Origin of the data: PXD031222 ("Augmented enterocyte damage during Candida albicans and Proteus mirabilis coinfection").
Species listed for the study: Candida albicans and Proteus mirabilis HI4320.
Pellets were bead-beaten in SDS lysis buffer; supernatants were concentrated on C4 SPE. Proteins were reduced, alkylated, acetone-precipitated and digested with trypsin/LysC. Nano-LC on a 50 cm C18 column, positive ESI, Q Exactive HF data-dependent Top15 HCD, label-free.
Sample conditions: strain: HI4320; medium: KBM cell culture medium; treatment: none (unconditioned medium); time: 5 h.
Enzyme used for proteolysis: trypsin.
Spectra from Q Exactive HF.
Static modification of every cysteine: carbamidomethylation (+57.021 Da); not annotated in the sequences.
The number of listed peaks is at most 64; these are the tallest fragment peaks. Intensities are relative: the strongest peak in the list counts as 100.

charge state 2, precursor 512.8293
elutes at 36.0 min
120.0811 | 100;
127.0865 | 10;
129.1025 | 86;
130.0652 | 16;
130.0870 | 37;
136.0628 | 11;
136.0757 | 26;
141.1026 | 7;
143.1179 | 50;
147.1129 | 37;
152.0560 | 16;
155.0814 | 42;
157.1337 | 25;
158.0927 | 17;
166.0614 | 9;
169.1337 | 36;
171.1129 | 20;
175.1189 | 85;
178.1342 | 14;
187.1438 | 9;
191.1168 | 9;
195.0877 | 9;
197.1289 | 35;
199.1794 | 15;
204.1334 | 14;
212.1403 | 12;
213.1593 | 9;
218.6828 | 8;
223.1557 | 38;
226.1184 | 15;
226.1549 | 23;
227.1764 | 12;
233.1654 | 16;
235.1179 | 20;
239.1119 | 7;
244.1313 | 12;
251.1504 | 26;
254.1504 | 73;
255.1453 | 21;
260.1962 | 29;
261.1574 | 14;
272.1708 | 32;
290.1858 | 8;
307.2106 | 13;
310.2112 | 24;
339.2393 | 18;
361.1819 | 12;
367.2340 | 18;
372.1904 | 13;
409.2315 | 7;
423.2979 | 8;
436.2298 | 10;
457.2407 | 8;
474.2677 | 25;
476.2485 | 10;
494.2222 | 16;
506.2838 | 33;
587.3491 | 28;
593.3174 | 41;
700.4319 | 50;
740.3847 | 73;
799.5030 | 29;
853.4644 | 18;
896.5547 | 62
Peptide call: KPVLIIGER, confident
Modified residues: none
Calculated mass: 1023.6441 Da
Explained intensity: 24%
Backbone bonds with an ion: 7 of 8
Taxon: Proteus mirabilis
Observed mass: 1023.644 Da
Fragment annotation:
120.0811 | 100 "?";
127.0865 | 10 "?";
129.1025 | 86 "?";
130.0652 | 16 "?";
130.0870 | 37 "?";
136.0628 | 11 "?";
136.0757 | 26 "?";
141.1026 | 7 "?";
143.1179 | 50 "?";
147.1129 | 37 "?";
152.0560 | 16 "?";
155.0814 | 42 "?";
157.1337 | 25 "?";
158.0927 | 17 "y1-NH3";
166.0614 | 9 "?";
169.1337 | 36 "?";
171.1129 | 20 "?";
175.1189 | 85 "y1";
178.1342 | 14 "?";
187.1438 | 9 "?";
191.1168 | 9 "?";
195.0877 | 9 "?";
197.1289 | 35 "?";
199.1794 | 15 "?";
204.1334 | 14 "?";
212.1403 | 12 "?";
213.1593 | 9 "?";
218.6828 | 8 "?";
223.1557 | 38 "?";
226.1184 | 15 "?";
226.1549 | 23 "b2";
227.1764 | 12 "?";
233.1654 | 16 "?";
235.1179 | 20 "?";
239.1119 | 7 "?";
244.1313 | 12 "?";
251.1504 | 26 "?";
254.1504 | 73 "?";
255.1453 | 21 "?";
260.1962 | 29 "?";
261.1574 | 14 "?";
272.1708 | 32 "?";
290.1858 | 8 "?";
307.2106 | 13 "b3-H2O";
310.2112 | 24 "internal-PVL";
339.2393 | 18 "?";
361.1819 | 12 "y3";
367.2340 | 18 "?";
372.1904 | 13 "?";
409.2315 | 7 "?";
423.2979 | 8 "internal-PVLI";
436.2298 | 10 "?";
457.2407 | 8 "y4-NH3";
474.2677 | 25 "y4";
476.2485 | 10 "?";
494.2222 | 16 "?";
506.2838 | 33 "?";
587.3491 | 28 "y5";
593.3174 | 41 "?";
700.4319 | 50 "y6";
740.3847 | 73 "?";
799.5030 | 29 "y7";
853.4644 | 18 "?";
896.5547 | 62 "y8"